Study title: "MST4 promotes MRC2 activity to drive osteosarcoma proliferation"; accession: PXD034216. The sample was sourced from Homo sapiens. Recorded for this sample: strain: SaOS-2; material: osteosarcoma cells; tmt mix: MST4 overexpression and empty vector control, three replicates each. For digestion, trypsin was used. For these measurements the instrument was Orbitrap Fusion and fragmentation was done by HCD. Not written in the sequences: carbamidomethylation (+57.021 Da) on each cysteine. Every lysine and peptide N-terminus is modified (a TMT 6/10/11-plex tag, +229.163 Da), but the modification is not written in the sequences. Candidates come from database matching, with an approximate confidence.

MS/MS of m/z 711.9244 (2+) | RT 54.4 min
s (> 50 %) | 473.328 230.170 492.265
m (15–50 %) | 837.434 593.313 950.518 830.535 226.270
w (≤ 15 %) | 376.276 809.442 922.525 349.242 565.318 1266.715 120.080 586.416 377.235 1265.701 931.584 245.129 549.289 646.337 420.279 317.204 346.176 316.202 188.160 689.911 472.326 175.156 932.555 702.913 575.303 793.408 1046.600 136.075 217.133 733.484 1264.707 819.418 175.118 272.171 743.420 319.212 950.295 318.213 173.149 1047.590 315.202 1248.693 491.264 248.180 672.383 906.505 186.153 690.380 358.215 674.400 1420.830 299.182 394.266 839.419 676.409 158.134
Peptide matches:
  FDTPFLPK: almost certain
Modifications: only the fixed ones
Mass error: +1.3 ppm
Backbone bonds with an ion: 7 of 7
Protein: Ribosomal RNA processing protein 1 homolog B (RRP1B, Q14684)
Organism: Homo sapiens
Measured neutral mass: 1421.834 Da
Peak identities: 120.080: imm(F) | 217.133: internal PF-CO | 230.170: cleaved tag | 245.129: internal PF | 346.176: internal TPF | 349.242: a1+ | 358.215: internal PFL | 376.276: y1+ | 377.235: b1+ | 473.328: y2+ | 492.265: b2+ | 565.318: a3+ | 575.303: b3-H2O+ | 586.416: y3+ | 593.313: b3+ | 702.913: precursor-H2O++ | 733.484: y4+ | 809.442: a5+ | 819.418: b5-H2O+ | 830.535: y5+ | 837.434: b5+ | 922.525: a6+ | 931.584: y6+ | 950.518: b6+ | 1046.600: y7+